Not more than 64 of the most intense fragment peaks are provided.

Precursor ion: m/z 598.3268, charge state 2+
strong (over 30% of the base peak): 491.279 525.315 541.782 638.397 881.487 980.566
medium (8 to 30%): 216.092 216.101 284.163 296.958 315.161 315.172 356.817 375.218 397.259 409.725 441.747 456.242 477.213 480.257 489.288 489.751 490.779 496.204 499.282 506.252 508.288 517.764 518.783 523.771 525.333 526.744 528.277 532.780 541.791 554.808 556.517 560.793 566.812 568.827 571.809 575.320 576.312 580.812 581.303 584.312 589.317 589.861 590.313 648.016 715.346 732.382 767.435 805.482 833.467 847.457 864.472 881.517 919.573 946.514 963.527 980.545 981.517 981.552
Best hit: SQVNEIQKHI
How sure: confident, 99%
Other contenders: none
Monoisotopic mass: 1194.6357 Da; Share of listed intensity explained: 37%; Cleavages seen: 8 of 9; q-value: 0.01; Protein match: Keratin, type I cytoskeletal 23 (Krt23, Q99PS0); Protein positions: 413-422; Organism: Mus musculus; Neutral mass: 1194.639 Da; Order not fixed by the main ion series: K8-H9
Interpreted peaks: b2+ (216.101); b3+ (315.161); y6-H2O++ (375.218); y3+ (397.259); int VNEI (456.242); y8++ (490.779); y4-NH3+ (508.288); b9-H2O++ (523.771); y4+ (525.315); b9++ (532.780); y9++ (554.808); prec-H2O++ (589.317); y5+ (638.397); y6+ (767.435); y7-NH3+ (864.472); y7+ (881.487); y8-NH3+ (963.527); y8+ (980.545)

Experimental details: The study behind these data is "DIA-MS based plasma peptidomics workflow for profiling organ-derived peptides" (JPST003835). The sample was obtained from Mus musculus. The sample: material: pancreas; extract: endogenous peptide extract. Protease: none. Instrument = timsTOF HT.